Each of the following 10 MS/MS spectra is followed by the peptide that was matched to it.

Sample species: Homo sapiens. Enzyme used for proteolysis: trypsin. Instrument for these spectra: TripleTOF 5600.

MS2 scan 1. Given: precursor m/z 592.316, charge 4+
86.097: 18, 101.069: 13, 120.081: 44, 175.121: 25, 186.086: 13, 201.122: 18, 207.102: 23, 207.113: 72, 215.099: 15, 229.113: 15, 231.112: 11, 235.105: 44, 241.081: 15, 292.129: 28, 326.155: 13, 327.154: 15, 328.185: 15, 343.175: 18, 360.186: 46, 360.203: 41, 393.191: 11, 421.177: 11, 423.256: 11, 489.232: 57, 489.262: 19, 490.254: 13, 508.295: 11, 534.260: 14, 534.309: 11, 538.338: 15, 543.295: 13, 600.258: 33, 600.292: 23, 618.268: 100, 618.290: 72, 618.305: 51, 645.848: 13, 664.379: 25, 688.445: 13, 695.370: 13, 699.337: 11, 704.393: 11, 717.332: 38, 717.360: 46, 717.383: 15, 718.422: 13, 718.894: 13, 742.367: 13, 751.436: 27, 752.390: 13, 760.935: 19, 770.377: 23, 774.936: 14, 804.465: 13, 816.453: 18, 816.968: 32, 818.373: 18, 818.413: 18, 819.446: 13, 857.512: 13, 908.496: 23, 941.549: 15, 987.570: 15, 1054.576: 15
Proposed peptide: SFGELVHKPLLVDLTVEEGQR
Confidence: 99%
Alternative assignments: none
Bonds covered: 11 of 20; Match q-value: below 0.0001; Protein match: Mitogen-activated protein kinase kinase kinase kinase 4 (MAP4K4, O95819); Organism: Homo sapiens; Observed mass: 2365.235 Da; Order not shown by the fragments: S1-F2, V6-H7, K8-L14, G19-Q20
Ions assigned: 175.121 [y1+]; 360.203 [y3+]; 489.232 [y4+]; 618.290 [y5+]; 717.360 [y6+]; 818.413 [y7+]; 235.105 [b2+]; 292.129 [b3+]; 421.177 [b4+]; 534.260 [b5+]; 770.377 [b7+]; 774.936 [b14++]; 343.175 [y3-NH3+]; 699.337 [y6-H2O+]; 908.496 [y16-NH3++]; 752.390 [b7-H2O+]; 489.262 [b9-H2O++]; 816.453 [b15-H2O++]; 816.968 [b15-NH3++]; 207.113 [a2+]; 86.097 [Imm-L/I]; 120.081 [Imm-F]

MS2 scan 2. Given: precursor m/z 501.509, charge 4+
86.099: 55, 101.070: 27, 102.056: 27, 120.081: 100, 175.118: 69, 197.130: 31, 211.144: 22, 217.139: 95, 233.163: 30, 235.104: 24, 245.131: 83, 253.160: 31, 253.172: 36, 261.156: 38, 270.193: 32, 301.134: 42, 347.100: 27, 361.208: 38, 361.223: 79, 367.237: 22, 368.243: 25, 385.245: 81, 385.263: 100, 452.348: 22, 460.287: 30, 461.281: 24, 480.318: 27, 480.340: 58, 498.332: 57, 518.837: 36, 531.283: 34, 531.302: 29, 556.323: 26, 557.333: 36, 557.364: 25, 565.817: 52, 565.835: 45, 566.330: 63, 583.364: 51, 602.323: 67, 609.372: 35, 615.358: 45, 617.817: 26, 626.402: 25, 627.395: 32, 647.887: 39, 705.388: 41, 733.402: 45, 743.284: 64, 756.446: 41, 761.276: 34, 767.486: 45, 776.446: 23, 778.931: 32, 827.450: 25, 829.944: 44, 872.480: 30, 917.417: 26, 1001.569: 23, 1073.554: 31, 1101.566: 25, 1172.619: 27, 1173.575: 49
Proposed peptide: YHQC(cam)ATIQLDFQLPIR
Confidence: 90%
Alternative assignments: none
Bonds covered: 6 of 15; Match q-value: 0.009; Observed mass: 2002.007 Da; Order not shown by the fragments: Y1-H2, Q3-Q8, L9-F11, P14-I15
Ions assigned: 175.118 [y1+]; 385.263 [y3+]; 498.332 [y4+]; 626.402 [y5+]; 1001.569 [y8+]; 301.134 [b2+]; 270.193 [y2-H2O+]; 609.372 [y5-NH3+]; 756.446 [y6-NH3+]; 556.323 [y9-H2O++]; 778.931 [y13-H2O++]; 743.284 [b6-H2O+]; 86.099 [Imm-L/I]; 101.070 [Imm-Q]; 120.081 [Imm-F]

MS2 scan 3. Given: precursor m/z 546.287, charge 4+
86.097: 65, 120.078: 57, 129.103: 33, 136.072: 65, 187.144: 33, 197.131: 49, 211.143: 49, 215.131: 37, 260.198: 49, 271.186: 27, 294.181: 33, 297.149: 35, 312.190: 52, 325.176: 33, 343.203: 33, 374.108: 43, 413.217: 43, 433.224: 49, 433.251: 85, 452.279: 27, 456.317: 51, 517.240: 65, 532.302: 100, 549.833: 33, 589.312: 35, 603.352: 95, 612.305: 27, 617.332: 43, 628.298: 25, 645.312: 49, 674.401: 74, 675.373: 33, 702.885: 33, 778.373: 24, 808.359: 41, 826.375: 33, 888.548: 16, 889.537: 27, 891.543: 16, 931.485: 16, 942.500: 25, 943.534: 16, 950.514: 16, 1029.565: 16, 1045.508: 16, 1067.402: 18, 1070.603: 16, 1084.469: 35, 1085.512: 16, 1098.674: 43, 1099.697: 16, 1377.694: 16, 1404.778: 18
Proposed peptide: VSQMAQYFEPLTLAAVGAASK
Confidence: 90%
Alternative assignments: none
Bonds covered: 6 of 20; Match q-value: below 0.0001; Protein match: Talin-1 (TLN1, Q9Y490); Organism: Homo sapiens; Observed mass: 2181.119 Da; Order not shown by the fragments: V1-A5, F8-E9, P10-A14, V16-K21
Ions assigned: 532.302 [y6+]; 603.352 [y7+]; 1098.674 [y12+]; 549.833 [y12++]; 517.240 [b5+]; 645.312 [b6+]; 808.359 [b7+]; 1084.469 [b9+]; 129.103 [y1-H2O+]; 294.181 [int(PLT-H2O)]; 312.190 [int(PLT)]; 86.097 [Imm-L/I]; 120.078 [Imm-F]

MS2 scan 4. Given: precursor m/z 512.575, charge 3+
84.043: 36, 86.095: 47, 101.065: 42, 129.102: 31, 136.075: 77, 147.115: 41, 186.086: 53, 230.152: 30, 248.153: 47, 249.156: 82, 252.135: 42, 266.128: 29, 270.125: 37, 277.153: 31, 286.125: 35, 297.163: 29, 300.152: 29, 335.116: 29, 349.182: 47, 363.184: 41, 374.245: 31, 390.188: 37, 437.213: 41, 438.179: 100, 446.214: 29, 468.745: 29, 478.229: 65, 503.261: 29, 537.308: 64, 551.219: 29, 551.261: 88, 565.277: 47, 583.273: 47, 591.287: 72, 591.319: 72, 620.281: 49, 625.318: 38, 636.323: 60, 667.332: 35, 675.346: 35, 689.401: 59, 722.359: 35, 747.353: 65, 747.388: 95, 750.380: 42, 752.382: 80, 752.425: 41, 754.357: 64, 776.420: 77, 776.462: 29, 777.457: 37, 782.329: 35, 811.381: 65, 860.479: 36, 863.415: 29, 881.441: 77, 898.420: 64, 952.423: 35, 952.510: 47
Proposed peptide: HQGDLSSGYLDDTK
Confidence: 90%
Alternative assignments: none
Bonds covered: 9 of 13; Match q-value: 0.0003; Protein match: TRAF-type zinc finger domain-containing protein 1 (TRAFD1, O14545); Organism: Homo sapiens; Observed mass: 1534.703 Da; Order not shown by the fragments: H1-Q2, G3-D4, L10-D11, D12-T13
Ions assigned: 147.115 [y1+]; 363.184 [y3+]; 591.287 [y5+]; 754.357 [y6+]; 811.381 [y7+]; 898.420 [y8+]; 266.128 [b2+]; 438.179 [b4+]; 551.261 [b5+]; 782.329 [b8+]; 129.102 [y1-H2O+]; 230.152 [y2-H2O+]; 620.281 [b6-H2O+]; 84.043 [Imm-Q-NH3]; 86.095 [Imm-L/I]; 136.075 [Imm-Y]

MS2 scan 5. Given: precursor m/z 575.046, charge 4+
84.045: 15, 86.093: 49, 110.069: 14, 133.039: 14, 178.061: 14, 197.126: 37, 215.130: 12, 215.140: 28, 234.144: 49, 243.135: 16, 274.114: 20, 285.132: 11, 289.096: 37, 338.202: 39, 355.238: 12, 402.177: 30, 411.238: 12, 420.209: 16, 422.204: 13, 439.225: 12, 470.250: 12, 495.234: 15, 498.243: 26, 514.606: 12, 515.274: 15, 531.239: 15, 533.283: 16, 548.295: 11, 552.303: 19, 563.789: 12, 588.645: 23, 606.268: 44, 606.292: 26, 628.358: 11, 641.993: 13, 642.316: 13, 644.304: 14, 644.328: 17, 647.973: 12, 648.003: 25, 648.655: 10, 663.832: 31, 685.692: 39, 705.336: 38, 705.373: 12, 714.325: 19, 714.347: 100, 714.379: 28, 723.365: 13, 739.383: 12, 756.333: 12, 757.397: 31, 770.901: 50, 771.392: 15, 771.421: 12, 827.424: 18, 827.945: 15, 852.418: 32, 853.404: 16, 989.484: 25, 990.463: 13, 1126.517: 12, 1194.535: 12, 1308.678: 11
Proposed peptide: ELLC(cam)QLLTSLHHFVGEGESK
Confidence: 99%
Alternative assignments: none
Bonds covered: 13 of 19; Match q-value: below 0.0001; Protein match: Midasin (MDN1, Q9NU22); Organism: Homo sapiens; Observed mass: 2296.155 Da; Order not shown by the fragments: L3-Q5, S9-L10, G15-E16, G17-E18, S19-K20
Ions assigned: 234.144 [y2+]; 420.209 [y4+]; 606.268 [y6+]; 705.336 [y7+]; 852.418 [y8+]; 989.484 [y9+]; 495.234 [y9++]; 1126.517 [y10+]; 663.832 [y12++]; 714.347 [y13++]; 770.901 [y14++]; 827.424 [y15++]; 685.692 [y18+++]; 723.365 [y19+++]; 243.135 [b2+]; 644.304 [b5+]; 757.397 [b6+]; 1308.678 [b11+]; 531.239 [y5-H2O+]; 338.202 [b3-H2O+]; 498.243 [b4-H2O+]; 739.383 [b6-H2O+]; 714.379 [b12-H2O++]; 215.140 [a2+]; 285.132 [int(HF)]; 289.096 [int(C(cam)Q)]; 402.177 [int(LC(cam)Q)]; 84.045 [Imm-E-H2O]; 86.093 [Imm-L/I]; 110.069 [Imm-H]

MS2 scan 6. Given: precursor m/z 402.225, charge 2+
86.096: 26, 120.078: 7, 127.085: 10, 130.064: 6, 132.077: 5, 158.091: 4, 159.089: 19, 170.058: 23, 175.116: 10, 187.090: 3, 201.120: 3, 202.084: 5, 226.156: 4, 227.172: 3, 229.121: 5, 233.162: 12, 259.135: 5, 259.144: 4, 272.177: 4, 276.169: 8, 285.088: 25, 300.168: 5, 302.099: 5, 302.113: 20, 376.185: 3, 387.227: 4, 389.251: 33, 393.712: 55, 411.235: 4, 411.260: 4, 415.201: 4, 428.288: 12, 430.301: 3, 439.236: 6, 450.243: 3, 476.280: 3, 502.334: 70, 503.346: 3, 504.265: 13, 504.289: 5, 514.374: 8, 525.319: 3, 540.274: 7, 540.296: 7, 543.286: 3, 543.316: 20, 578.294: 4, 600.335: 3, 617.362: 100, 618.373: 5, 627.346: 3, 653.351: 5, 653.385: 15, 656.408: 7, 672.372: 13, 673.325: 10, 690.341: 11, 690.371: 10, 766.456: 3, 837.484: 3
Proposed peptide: M(ox)GPLTIR
Confidence: 90%
Alternative assignments: none
Bonds covered: 4 of 6; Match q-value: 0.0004; Protein match: Zinc finger protein 257 (ZNF257, Q9Y2Q1); Organism: Homo sapiens; Observed mass: 802.435 Da; Order not shown by the fragments: G2-P3, T5-I6
Ions assigned: 175.116 [y1+]; 389.251 [y3+]; 502.334 [y4+]; 656.408 [y6+]; 302.113 [b3+]; 415.201 [b4+]; 158.091 [y1-NH3+]; 393.712 [prec-NH3++]; 86.096 [Imm-L/I]

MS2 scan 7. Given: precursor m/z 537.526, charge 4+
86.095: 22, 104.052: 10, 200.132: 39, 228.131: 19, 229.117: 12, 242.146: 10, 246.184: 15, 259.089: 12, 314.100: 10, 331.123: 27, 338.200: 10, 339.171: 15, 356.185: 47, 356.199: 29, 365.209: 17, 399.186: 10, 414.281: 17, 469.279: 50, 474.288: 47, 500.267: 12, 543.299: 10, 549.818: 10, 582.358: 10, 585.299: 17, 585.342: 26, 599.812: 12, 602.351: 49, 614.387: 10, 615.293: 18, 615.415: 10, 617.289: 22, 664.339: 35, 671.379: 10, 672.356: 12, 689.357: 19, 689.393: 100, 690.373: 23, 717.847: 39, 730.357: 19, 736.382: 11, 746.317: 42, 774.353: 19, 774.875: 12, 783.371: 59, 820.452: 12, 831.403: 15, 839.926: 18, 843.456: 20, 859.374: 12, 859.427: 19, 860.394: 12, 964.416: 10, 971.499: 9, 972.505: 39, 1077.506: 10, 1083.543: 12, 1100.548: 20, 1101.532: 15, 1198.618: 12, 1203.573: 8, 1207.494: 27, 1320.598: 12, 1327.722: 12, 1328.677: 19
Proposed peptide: NLQLLMDRVDEMSQDIVK
Confidence: 99%
Alternative assignments: none
Bonds covered: 11 of 17; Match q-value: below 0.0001; Protein match: Eukaryotic translation initiation factor 3 subunit H (EIF3H, O15372); Organism: Homo sapiens; Observed mass: 2146.075 Da; Order not shown by the fragments: N1-L2, D7-D10, D15-I16, V17-K18
Ions assigned: 246.184 [y2+]; 474.288 [y4+]; 602.351 [y5+]; 689.393 [y6+]; 717.847 [y12++]; 783.371 [y13++]; 839.926 [y14++]; 228.131 [b2+]; 356.199 [b3+]; 469.279 [b4+]; 582.358 [b5+]; 1198.618 [b10+]; 599.812 [b10++]; 664.339 [b11++]; 671.379 [y6-H2O+]; 672.356 [y6-NH3+]; 774.353 [y13-H2O++]; 831.403 [y14-NH3++]; 339.171 [b3-NH3+]; 229.117 [int(DI)]; 331.123 [int(SQD)]; 86.095 [Imm-L/I]; 104.052 [Imm-M]

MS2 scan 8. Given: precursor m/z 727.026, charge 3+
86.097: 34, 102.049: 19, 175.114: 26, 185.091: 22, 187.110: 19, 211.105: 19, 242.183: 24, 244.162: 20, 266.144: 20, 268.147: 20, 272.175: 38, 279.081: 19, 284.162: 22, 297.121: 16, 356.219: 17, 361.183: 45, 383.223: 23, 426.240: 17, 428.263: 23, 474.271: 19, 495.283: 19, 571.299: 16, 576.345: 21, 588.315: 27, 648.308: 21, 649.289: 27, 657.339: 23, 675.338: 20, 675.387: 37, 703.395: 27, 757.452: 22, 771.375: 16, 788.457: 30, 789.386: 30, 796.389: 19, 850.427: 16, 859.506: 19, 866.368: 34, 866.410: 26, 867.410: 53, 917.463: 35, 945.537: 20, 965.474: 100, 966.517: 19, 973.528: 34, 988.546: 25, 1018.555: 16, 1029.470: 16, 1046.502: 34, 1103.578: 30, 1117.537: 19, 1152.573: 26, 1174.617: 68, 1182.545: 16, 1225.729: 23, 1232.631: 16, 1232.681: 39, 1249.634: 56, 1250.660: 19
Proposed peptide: IPISAFSTSSAAEQNSNTTPR
Confidence: 90%
Alternative assignments: none
Bonds covered: 9 of 20; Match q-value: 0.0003; Protein match: Activating transcription factor 7-interacting protein 1 (ATF7IP, Q6VMQ6); Organism: Homo sapiens; Observed mass: 2178.056 Da; Order not shown by the fragments: I1-A11, P20-R21
Ions assigned: 272.175 [y2+]; 187.110 [y3++]; 474.271 [y4+]; 588.315 [y5+]; 675.338 [y6+]; 789.386 [y7+]; 917.463 [y8+]; 1046.502 [y9+]; 1117.537 [y10+]; 571.299 [y5-NH3+]; 657.339 [y6-H2O+]; 771.375 [y7-H2O+]; 1029.470 [y9-NH3+]; 86.097 [Imm-L/I]

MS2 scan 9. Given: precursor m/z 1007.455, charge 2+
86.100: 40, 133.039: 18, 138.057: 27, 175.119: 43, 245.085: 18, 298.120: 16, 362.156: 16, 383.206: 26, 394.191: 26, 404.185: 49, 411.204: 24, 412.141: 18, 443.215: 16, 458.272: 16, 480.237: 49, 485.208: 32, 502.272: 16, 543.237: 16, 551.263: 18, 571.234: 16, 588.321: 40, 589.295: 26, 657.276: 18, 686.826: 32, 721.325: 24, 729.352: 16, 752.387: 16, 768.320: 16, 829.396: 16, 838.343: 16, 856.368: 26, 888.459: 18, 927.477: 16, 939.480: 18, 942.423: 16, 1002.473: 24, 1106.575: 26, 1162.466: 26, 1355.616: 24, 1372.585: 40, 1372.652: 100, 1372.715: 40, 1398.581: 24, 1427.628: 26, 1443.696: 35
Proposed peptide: (pyro)-QWLC(cam)APLC(cam)NHYAINDR
Confidence: 99%
Alternative assignments: none
Bonds covered: 8 of 15; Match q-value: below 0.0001; Protein match: DNA mismatch repair protein Msh6 (MSH6, P52701); Organism: Homo sapiens; Observed mass: 2012.895 Da; Order not shown by the fragments: Q1-W2, P6-C8, N9-Y11, A12-I13, N14-D15
Ions assigned: 175.119 [y1+]; 404.185 [y3+]; 588.321 [y5+]; 1002.473 [y8+]; 1372.652 [y11+]; 686.826 [y11++]; 1443.696 [y12+]; 298.120 [b2+]; 411.204 [b3+]; 571.234 [b4+]; 1355.616 [y11-NH3+]; 721.325 [b6-H2O+]; 383.206 [a3+]; 543.237 [a4+]; 412.141 [int(C(cam)NH)]

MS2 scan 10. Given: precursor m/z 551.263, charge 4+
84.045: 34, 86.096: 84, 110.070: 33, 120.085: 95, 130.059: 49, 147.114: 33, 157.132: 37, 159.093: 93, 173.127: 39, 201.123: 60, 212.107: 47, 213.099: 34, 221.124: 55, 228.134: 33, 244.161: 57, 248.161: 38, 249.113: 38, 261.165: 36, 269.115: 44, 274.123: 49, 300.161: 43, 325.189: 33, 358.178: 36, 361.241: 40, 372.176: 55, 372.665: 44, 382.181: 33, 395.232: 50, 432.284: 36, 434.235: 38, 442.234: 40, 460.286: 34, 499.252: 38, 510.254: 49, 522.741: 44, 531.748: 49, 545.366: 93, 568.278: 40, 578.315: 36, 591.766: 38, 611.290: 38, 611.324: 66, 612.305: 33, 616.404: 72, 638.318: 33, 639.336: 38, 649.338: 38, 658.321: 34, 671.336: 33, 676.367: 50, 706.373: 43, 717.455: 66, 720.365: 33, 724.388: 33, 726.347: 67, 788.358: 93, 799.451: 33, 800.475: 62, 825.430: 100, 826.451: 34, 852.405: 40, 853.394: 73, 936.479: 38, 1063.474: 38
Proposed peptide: EHIHMNATQWETLTDFTK
Confidence: 90%
Alternative assignments: none
Bonds covered: 7 of 17; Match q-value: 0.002; Protein match: DNA/RNA-binding protein KIN17 (KIN, O60870); Organism: Homo sapiens; Observed mass: 2201.023 Da; Order not shown by the fragments: E1-Q9, W10-E11, L13-T14
Ions assigned: 147.114 [y1+]; 248.161 [y2+]; 395.232 [y3+]; 510.254 [y4+]; 724.388 [y6+]; 825.430 [y7+]; 531.748 [b9++]; 706.373 [y6-H2O+]; 936.479 [y8-H2O+]; 372.665 [b6-H2O++]; 522.741 [b9-H2O++]; 84.045 [Imm-E-H2O]; 86.096 [Imm-L/I]; 110.070 [Imm-H]; 159.093 [Imm-W]